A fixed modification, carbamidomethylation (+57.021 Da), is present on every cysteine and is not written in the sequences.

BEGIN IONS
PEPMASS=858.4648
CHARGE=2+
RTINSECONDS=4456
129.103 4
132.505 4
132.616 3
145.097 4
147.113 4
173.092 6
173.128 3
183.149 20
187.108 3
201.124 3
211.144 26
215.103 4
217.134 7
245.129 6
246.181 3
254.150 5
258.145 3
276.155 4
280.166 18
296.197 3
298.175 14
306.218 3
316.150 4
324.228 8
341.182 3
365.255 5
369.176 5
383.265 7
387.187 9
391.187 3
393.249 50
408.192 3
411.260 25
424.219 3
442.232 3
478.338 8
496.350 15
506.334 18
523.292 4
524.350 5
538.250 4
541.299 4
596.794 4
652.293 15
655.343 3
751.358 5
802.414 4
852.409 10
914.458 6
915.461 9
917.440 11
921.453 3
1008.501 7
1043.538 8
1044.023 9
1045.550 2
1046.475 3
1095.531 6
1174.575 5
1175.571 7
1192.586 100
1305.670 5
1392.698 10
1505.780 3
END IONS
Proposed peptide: LPISIPSGVTVNFDEK (confident)
Elemental formula: C78H126N18O25
Protein: Large ribosomal subunit protein uL6 (rplF, D8E046)
Protein's organism: Segatella baroniae
Neutral mass: 1714.915 Da
Residues the ladder does not order: L1-P2, G8-V9, F13-D14
Interpreted peaks:
y1+ 147.113
y2+ 276.155
y4+ 538.250
y5+ 652.293
y6+ 751.358
y7+ 852.409
y9+ 1008.501
y10+ 1095.531
y11+ 1192.586
y11++ 596.794
y12+ 1305.670
y13+ 1392.698
y14+ 1505.780
b2+ 211.144
b3+ 324.228
b4+ 411.260
b5+ 524.350
y1-H2O+ 129.103
y2-H2O+ 258.145
y11-H2O+ 1174.575
b3-H2O+ 306.218
b4-H2O+ 393.249
b5-H2O+ 506.334
a2+ 183.149
a4+ 383.265
a5+ 496.350
internal IS-CO 173.128
internal IS 201.124
internal PIS-H2O 280.166
internal PIS 298.175
internal PSGV 341.182
internal PSGVT 442.232
internal PSGVTV 541.299
y11-H2O+ isotope 1175.571

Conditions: Species: Segatella baroniae B14. Protein extraction, SDS-PAGE, in-gel tryptic digest, STAGE tips; nano-LC (C18, 110 min gradient) on Q Exactive HF-X, label-free quantification with MaxQuant. Proteolysis was carried out with trypsin. Precursors were fragmented using HCD.